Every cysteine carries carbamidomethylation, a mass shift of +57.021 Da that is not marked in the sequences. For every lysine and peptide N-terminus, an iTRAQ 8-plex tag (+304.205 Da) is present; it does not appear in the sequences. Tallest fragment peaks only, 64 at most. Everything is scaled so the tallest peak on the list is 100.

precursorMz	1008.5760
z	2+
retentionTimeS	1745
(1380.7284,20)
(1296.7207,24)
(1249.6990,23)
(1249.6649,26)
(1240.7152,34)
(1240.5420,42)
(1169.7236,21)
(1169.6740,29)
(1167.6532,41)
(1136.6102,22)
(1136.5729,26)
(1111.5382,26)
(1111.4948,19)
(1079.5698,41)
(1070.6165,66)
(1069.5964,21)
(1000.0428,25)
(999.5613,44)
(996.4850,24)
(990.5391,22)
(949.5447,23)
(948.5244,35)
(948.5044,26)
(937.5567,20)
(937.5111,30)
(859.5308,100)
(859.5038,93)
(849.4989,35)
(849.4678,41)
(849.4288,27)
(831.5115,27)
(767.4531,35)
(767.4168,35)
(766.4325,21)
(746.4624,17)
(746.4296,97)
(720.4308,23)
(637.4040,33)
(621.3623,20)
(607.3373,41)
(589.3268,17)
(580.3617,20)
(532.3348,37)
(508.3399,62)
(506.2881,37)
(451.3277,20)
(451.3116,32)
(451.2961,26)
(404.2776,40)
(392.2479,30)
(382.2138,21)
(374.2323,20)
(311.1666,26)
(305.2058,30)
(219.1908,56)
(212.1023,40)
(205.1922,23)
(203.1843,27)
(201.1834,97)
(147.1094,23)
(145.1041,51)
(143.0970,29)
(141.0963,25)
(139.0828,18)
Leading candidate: SGGTIEVMGLMQGK 99%
Mods: only the fixed ones | Molecular formula: C72[13C]14H150N22[15N]2O26S2 | Monoisotopic mass: 2015.1005 Da | Bond coverage: 12 of 13 | Residues the ladder does not order: none
Peak labels: 392.25 is b1 | 451.31 is y1 | 506.29 is b3 | 508.34 is y2 | 589.33 is b4-H2O | 607.34 is b4 | 720.43 is b5 | 767.45 is y4 | 849.47 is b6 | 937.56 is y6 | 948.52 is b7 | 999.56 is precursor-H2O(2+) | 1000.04 is precursor-NH3(2+) | 1079.57 is b8 | 1136.61 is b9 | 1167.65 is y8 | 1249.66 is b10 | 1296.72 is y9 | 1380.73 is b11

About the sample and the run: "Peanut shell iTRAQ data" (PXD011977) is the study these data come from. Sample organism: Arachis hypogaea. The sample: run type: fraction series; material: shell; extract: high-pH reversed-phase peptide fraction; itraq channels: mixed treatment conditions. The digest was prepared with trypsin. Instrument = TripleTOF 5600.